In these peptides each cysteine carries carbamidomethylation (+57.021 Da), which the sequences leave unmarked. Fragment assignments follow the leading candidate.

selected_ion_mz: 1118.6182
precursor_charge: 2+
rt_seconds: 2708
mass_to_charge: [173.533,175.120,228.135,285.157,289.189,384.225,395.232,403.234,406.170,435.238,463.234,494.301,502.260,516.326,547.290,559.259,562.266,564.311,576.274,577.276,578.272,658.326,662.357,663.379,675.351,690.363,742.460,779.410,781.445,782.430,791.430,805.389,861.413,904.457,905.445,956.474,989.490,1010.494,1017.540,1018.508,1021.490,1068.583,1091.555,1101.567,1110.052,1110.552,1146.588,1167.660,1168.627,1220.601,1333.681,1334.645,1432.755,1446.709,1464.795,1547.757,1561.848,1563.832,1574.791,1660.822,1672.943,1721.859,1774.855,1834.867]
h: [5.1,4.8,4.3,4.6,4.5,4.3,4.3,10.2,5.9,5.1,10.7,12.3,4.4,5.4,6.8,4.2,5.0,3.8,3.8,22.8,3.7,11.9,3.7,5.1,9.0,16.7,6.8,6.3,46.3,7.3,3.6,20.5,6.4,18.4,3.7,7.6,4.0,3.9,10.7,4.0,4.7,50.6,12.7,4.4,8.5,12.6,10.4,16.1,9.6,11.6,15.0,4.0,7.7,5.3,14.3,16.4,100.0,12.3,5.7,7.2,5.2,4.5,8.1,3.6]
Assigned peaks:
175.12	y1 +R
742.46	y6
1068.58	y10
1167.66	y11 +V
1561.85	y15
781.45	y15 2+
384.23	b4
547.29	b5 +Y
675.35	b6 +Q
1168.63	b11
658.33	b6-NH3
228.14	int(IN)
285.16	int(GIN)
395.23	int(PPTV)
406.17	int(NYQ)
494.30	int(PPTVV)
Best match: VGINYQPPTVVPGGDLAK(+27.99)VQR - very low, 35%
Observed mass: 2235.222 Da

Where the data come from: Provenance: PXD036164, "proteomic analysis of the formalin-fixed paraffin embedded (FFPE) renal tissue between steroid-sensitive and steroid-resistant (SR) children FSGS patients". Species: Homo sapiens. Recorded for this sample: material: kidney biopsy, formalin-fixed paraffin-embedded; clinical group: focal segmental glomerulosclerosis (children). Peptides were generated by digestion with trypsin. Recorded with HCD fragmentation (instrument: Q Exactive HF).